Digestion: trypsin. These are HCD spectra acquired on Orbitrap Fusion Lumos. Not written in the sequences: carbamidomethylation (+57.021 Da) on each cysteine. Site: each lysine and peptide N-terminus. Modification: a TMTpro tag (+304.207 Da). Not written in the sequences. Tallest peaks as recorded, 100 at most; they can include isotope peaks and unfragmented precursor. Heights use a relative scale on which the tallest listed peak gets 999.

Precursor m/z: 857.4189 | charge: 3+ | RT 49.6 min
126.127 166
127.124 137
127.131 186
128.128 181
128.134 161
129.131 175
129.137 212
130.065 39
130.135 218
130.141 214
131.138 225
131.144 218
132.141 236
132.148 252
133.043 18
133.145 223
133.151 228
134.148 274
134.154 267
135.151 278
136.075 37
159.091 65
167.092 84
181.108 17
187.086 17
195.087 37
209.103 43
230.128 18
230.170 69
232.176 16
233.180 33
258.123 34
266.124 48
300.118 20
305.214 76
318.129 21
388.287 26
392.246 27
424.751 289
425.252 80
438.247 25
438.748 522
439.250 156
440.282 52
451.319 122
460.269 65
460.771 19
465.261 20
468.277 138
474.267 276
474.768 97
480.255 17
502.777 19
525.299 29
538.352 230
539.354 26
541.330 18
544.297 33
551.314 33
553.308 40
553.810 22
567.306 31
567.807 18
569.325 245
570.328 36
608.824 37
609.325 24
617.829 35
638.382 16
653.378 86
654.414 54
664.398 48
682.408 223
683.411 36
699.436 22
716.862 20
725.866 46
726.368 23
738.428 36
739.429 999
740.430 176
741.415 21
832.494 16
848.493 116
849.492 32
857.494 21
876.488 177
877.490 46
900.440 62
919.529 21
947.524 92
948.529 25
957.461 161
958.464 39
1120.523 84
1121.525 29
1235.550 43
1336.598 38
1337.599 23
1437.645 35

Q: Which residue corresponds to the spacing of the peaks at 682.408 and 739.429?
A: That is a gap of 57.021, so it matches glycine (G) (residue mass 57.021).

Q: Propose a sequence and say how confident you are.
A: YTIGHAWTTDYGCSDSK
Confidence in the match: very high

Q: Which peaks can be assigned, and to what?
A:
y1	451.32
y2	538.35
y3	653.38
y5	900.44
y6	957.46
y7	1120.52
y8	1235.55
y9	1336.60
y10	1437.65
b1	468.28
b2	569.33
b3	682.41
b4	739.43
b5	876.49
b5^2	438.75
b6	947.52
b6^2	474.27
b7^2	567.31
b8^2	617.83
b10^2	725.87
b2-H2O	551.31
b3-H2O	664.40
b6-H2O^2	465.26
b8-H2O^2	608.82
b10-H2O^2	716.86
a1	440.28
a2	541.33
a3	654.41
a5	848.49
a6	919.53
internal-GH-CO	167.09
internal-HA-CO	181.11
internal-GH	195.09
internal-HA	209.10
internal-AW-CO	230.13
internal-AW	258.12
internal-GHA	266.12
internal-TTD-H2O	300.12
internal-TTD	318.13
immonium C(cam)	133.04
immonium Y	136.08
immonium W	159.09
intact tag	305.21
reporter	126.13
reporter	127.12
reporter	127.13
reporter	128.13
reporter	128.13
reporter	129.13
reporter	129.14
reporter	130.14
reporter	130.14
reporter	131.14
reporter	131.14
reporter	132.14
reporter	132.15
reporter	133.15
reporter	133.15
reporter	134.15
reporter	134.15
reporter	135.15
b5^2 isotope	439.25
b6^2 isotope	474.77
y2 isotope	539.35
b7^2 isotope	567.81
b2 isotope	570.33
b8-H2O^2 isotope	609.33
b3 isotope	683.41
b10^2 isotope	726.37
b4 isotope	740.43
a5 isotope	849.49
b5 isotope	877.49
b6 isotope	948.53
y6 isotope	958.46
y7 isotope	1121.53
y9 isotope	1337.60

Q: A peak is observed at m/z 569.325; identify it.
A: Ion b2 is the peak at m/z 569.325: the first 2 residues (YT), charge 1+.

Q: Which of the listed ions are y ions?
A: y1, y2, y3, y5, y6, y7, y8, y9 and y10.

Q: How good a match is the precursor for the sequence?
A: The error is -2.2 ppm relative to the theoretical m/z of 857.4208.